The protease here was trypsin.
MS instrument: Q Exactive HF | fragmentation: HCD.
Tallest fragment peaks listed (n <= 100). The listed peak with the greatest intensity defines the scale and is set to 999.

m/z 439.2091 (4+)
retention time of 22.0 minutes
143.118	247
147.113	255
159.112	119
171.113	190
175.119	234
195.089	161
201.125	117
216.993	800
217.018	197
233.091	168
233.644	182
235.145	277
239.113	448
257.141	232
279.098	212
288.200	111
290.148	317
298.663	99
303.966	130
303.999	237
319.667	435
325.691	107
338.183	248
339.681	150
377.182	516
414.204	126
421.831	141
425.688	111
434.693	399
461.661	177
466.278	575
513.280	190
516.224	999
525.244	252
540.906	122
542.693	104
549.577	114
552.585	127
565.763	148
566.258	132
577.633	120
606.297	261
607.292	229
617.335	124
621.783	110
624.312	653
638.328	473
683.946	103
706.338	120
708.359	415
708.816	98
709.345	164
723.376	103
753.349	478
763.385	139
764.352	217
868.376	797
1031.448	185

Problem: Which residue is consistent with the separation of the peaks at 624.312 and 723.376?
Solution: The distance between the peaks is 99.064, which fits the residue mass of valine (V), 99.068.

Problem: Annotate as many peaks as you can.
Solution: y(1) +K at 147.113, y(3) +YR at 466.278, y(3)(2+) at 233.644, y(5) +GD at 638.328, y(5)(2+) at 319.667, y(6) +D at 753.349, y(6)(2+) at 377.182, y(7) +D at 868.376, y(7)(2+) at 434.693, y(8) +Y at 1031.448, y(8)(2+) at 516.224, y(9)(2+) +V at 565.763, y(12)(2+) +TGQ at 708.816, b(2) +VT at 201.125, b(3) +H at 338.183, b(6) +TGQ at 624.312, b(7) +V at 723.376, y(7)-H2O(2+) at 425.688, b(6)-H2O at 606.297, b(6)-NH3 at 607.292, b(7)-NH3 at 706.338, int TH at 239.113, int YD at 279.098

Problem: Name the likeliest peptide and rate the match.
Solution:
  VTHTGQVYDDGDYRK | high, 99%

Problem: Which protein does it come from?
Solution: NADH dehydrogenase [ubiquinone] iron-sulfur protein 6, mitochondrial (NDUFS6, P23934), residues 39 to 53.

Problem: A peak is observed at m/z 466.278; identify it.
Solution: The signal at m/z 466.278 corresponds to y(3), namely the last 3 residues (YRK), charge 1+.

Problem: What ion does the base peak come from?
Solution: For m/z 516.224, the assignment is y(8)(2+): the last 8 residues (YDDGDYRK), charge 2+.